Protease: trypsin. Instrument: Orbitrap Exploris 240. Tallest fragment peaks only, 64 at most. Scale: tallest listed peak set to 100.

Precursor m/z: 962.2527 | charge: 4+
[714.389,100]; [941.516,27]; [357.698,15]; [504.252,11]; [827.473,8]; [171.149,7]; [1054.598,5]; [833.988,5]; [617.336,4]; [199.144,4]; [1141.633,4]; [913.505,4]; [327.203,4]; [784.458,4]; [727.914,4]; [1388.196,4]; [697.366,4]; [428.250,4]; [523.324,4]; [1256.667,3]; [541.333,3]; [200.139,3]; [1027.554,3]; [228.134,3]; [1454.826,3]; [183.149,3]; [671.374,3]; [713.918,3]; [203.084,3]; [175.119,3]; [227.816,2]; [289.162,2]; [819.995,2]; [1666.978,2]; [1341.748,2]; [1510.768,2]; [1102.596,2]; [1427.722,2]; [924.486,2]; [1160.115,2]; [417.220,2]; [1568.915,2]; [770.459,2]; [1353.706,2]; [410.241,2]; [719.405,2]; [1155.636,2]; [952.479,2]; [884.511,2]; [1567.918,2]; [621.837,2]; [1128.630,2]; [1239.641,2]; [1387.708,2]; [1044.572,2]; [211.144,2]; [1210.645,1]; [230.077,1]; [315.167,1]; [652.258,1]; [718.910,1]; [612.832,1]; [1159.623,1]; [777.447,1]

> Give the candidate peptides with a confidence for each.
VVQTLKEDNKSVILVTGYTDNTGNDSINIPLSQNR
Probability correct: 99%

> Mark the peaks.
714.39 y6 | 941.52 y8 | 357.70 y6^2+ | 504.25 y4 | 827.47 y7 | 171.15 a2 | 1054.60 y9 | 833.99 b15^2+ | 617.34 y5 | 199.14 b2 | 1141.63 y10 | 913.51 b8 | 327.20 b3 | 784.46 b14^2+ | 727.91 b13^2+ | 1388.20 b26-17^2+ | 697.37 y6-17 | 428.25 b4 | 523.32 b5-18 | 1256.67 y11 | 541.33 b5 | 200.14 internal VQ-28 | 228.13 internal VQ | 1454.83 b13 | 183.15 internal IP-28 | 671.37 b12^2+ | 175.12 y1 | 289.16 y2 | 1666.98 b15 | 1341.75 b12 | 1510.77 y14-18 | 1102.60 b20^2+ | 1427.72 y13 | 924.49 y8-17 | 1160.12 b21^2+ M+1 | 417.22 y3 | 1568.92 b14 M+1 | 410.24 b4-18 | 719.41 b13-17^2+ | 1155.64 b10 | 884.51 b16^2+ | 1567.92 b14 | 621.84 b11^2+ | 1239.64 y11-17 | 1387.71 b26-18^2+ | 211.14 internal IP | 230.08 internal DN | 315.17 internal SIN | 718.91 b13-18^2+ | 612.83 b11-18^2+ | 1159.62 b21^2+

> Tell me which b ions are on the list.
b2, b3, b4, b5, b8, b10, b11, b12, b13, b14, b15, b16, b20 and b21.

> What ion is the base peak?
m/z 714.389 represents y6, namely the last 6 residues (PLSQNR), charge 1+.